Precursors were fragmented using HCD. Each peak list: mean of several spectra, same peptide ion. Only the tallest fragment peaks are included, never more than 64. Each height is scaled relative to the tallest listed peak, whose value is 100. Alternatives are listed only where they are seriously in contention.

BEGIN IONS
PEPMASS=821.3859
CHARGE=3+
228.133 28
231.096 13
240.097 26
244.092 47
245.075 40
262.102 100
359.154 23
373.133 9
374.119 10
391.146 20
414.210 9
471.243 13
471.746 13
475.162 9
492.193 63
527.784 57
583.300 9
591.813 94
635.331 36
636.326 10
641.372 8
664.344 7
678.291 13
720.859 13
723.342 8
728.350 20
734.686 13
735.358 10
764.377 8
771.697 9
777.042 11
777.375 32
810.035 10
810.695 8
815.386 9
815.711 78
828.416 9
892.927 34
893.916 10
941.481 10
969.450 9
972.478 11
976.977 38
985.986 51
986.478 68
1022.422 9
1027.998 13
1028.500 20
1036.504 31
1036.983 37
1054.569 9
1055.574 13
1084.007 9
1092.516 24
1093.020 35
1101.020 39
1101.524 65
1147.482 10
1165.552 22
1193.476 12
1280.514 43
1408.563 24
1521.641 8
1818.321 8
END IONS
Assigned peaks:
m/z 262.10: y2
m/z 591.81: b10 2+
m/z 815.71: parent-NH3 3+
m/z 986.48: b18 2+ iso1
m/z 1101.52: b20 2+ iso1
m/z 492.19: y4
m/z 527.78: b9 2+
m/z 985.99: b18 2+
m/z 244.09: y2-H2O
m/z 1280.51: y12
m/z 245.08: y2-NH3
m/z 1101.02: b20 2+
m/z 976.98: b18-H2O 2+
m/z 635.33: b11 2+
m/z 1093.02: b20-NH3 2+ iso1
m/z 892.93: b16 2+
m/z 1036.50: b19 2+
m/z 228.13: b2
m/z 1408.56: y13
m/z 1092.52: b20-NH3 2+
m/z 359.15: TEQ internal
m/z 391.15: y3
m/z 1028.50: b19-NH3 2+ iso1
m/z 471.75: b8 2+ iso1
m/z 471.24: b8 2+
m/z 231.10: TE internal
m/z 678.29: y6
m/z 1028.00: b19-NH3 2+
m/z 720.86: b13 2+
m/z 1193.48: y11
m/z 374.12: y3-NH3
m/z 941.48: b8
m/z 1022.42: y9
m/z 373.13: y3-H2O
m/z 828.42: b15 2+
m/z 414.21: b3
m/z 583.30: b10-NH3 2+
m/z 815.39: parent-H2O 3+
m/z 1054.57: b9
m/z 475.16: y4-NH3
m/z 1521.64: y14
m/z 764.38: b14 2+
m/z 641.37: b5
Ranking:
- VQWKVDNALQSGNSQESVTEQD (prob. 0.99)
Calculated mass: 2461.1357 Da
Intensity explained: 81%
Bonds covered: 14 of 21